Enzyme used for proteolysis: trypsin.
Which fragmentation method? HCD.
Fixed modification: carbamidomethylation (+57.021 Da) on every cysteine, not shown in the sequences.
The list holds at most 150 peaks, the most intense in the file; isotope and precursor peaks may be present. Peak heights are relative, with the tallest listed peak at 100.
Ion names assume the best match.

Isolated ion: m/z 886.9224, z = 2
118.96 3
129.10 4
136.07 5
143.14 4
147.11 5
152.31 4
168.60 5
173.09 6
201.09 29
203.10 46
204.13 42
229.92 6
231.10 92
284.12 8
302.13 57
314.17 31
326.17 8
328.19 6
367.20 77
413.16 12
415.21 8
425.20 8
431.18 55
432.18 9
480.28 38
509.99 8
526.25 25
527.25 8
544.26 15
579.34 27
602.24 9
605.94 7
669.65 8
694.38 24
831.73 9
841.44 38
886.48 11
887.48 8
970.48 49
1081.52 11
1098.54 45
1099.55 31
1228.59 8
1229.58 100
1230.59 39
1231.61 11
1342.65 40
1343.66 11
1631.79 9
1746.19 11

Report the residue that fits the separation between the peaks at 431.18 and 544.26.
The spacing of 113.08 matches leucine or isoleucine (L/I), whose residue mass is 113.08.

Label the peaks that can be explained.
129.10 → y1-H2O+
136.07 → Imm-Y
147.11 → y1+
173.09 → internal-EA-CO
201.09 → internal-EA
203.10 → a2+
204.13 → y2+
231.10 → b2+
284.12 → b3-H2O+
302.13 → b3+
314.17 → internal-AEL
367.20 → y3+
413.16 → b4-H2O+
431.18 → b4+
432.18 → b4+ isotope
480.28 → y4+
526.25 → b5-H2O+
527.25 → b5-H2O+ isotope
544.26 → b5+
579.34 → y5+
694.38 → y6+
841.44 → y7+
970.48 → y8+
1081.52 → y9-NH3+
1098.54 → y9+
1229.58 → y10+
1230.59 → y10+ isotope
1342.65 → y11+
1343.66 → y11+ isotope

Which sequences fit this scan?
#1 TEAELMQQ[Deamidated]FDVIYGK, 0.98